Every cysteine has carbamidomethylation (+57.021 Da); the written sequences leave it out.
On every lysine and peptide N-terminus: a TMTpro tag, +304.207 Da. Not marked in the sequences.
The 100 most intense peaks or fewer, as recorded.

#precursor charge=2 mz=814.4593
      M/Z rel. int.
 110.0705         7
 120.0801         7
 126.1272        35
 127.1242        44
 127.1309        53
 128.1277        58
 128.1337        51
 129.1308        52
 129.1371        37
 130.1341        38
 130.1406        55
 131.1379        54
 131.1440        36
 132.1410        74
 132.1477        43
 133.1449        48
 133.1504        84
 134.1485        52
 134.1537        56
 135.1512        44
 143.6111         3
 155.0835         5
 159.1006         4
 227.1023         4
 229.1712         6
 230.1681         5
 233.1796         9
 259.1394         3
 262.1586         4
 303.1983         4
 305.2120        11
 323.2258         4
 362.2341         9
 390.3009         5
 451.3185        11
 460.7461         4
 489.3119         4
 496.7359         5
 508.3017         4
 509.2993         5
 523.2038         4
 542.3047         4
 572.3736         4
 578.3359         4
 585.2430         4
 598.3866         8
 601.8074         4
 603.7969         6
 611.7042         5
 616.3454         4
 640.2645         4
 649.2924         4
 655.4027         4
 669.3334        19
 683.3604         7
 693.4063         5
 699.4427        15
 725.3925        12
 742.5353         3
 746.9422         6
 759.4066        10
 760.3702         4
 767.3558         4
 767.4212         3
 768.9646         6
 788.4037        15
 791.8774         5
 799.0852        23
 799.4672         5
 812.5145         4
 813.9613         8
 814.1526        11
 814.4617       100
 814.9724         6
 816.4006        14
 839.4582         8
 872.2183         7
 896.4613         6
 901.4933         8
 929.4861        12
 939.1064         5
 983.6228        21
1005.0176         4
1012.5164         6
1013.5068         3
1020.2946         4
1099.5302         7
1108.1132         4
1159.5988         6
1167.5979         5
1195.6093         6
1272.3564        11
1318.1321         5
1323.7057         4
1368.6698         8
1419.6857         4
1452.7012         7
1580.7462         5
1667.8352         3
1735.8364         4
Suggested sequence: GFCFITFK
Conf.: secure, 99%
Monoisotopic mass: 1626.9089 Da | Explained intensity: 74% | Backbone bonds with an ion: 7 of 7 | Source protein: Heterogeneous nuclear ribonucleoprotein D0 (HNRNPD, Q14103) | Position in protein: 224-231 | Order taken from the database: none
Fragment annotation: y1 at 451.3185; y2 at 598.3866; y4 at 812.5145; b1 at 362.2341; b2 at 509.2993; b3 at 669.3334; b4 at 816.4006; b5 at 929.4861; b6-H2O at 1012.5164; b7-H2O at 1159.5988; a4 at 788.4037; a5 at 901.4933; prec 2+ at 814.4617; Imm-F at 120.0801; tag ion at 305.2120; tag reporter at 126.1272; tag reporter at 127.1242; tag reporter at 127.1309; tag reporter at 128.1277; tag reporter at 128.1337; tag reporter at 129.1308; tag reporter at 129.1371; tag reporter at 130.1341; tag reporter at 130.1406; tag reporter at 131.1379; tag reporter at 131.1440; tag reporter at 132.1410; tag reporter at 132.1477; tag reporter at 133.1449; tag reporter at 133.1504; tag reporter at 134.1485; tag reporter at 134.1537; tag reporter at 135.1512

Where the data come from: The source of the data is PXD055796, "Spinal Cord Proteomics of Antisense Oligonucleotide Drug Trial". This sample is of Homo sapiens origin. Experimental condition: run type: fraction series; material: spinal cord tissue; extract: high-pH reversed-phase peptide fraction; fraction: 49. Proteins were proteolysed with trypsin. Mass spectrometer: Orbitrap Astral. Fragmentation method: HCD.